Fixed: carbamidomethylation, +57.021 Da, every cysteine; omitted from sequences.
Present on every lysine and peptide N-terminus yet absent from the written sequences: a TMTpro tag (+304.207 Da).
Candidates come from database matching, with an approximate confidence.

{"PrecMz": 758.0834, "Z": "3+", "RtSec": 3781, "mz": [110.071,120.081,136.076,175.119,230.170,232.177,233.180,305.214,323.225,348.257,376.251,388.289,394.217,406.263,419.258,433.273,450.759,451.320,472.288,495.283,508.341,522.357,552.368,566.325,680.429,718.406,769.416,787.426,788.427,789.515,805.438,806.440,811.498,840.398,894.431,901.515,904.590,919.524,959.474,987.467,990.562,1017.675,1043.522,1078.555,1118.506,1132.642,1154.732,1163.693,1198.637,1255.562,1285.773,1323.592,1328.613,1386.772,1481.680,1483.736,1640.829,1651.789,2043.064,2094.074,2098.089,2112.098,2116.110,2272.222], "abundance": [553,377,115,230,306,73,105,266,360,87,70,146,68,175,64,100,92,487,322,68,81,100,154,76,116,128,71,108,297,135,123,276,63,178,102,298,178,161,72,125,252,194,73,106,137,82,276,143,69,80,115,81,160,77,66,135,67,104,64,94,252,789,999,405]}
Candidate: GGFCNFMHLKPISR (0.99)
Modified residues: only the fixed ones | Chemical formula: C90[13C]14H164N24[15N]4O24S2 | Monoisotopic mass: 2271.2266 Da | Precursor mass error: +0.8 ppm | Taxon: Rattus norvegicus | Order taken from the database: G1-G2, C4-N5, P11-S13
Fragment matches:
110.07 → imm H
2272.22 → p
120.08 → imm F
472.29 → y4
1154.73 → y7
305.21 → intact tag
175.12 → y1
1017.68 → y6
840.40 → b5
904.59 → y5
1118.51 → b7
987.47 → b6
1285.77 → y8
1255.56 → b8
566.33 → b3
959.47 → a6
419.26 → b2

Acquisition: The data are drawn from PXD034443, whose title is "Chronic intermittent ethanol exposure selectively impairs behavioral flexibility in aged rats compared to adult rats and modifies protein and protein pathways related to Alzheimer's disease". The biological material was derived from Rattus norvegicus. Sample details: material: hippocampus; time: young adult (8 weeks old at start); tmt mix: ethanol gavage and water gavage rats; fraction: 24. The protease used was trypsin. Which instrument? Q Exactive HF.